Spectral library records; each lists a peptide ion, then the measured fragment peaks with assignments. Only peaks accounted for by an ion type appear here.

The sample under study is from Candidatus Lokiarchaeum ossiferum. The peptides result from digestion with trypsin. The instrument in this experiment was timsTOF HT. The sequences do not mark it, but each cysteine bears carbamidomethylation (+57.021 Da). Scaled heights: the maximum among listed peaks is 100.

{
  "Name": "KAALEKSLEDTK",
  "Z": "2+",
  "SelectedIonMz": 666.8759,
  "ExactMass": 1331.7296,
  "mz": [567.309, 641.400, 657.870, 692.345, 820.445, 949.484, 953.535, 1062.578, 1085.583, 1133.587, 1186.616, 1204.663],
  "I": [25, 53, 39, 32, 56, 29, 21, 57, 100, 29, 18, 19],
  "assignment": ["y10(2+)", "b6", "precursor-H2O(2+)", "y6", "y7", "y8", "b9-NH3", "y9", "b10", "y10", "b11", "y11"]
}
Probability correct: 99%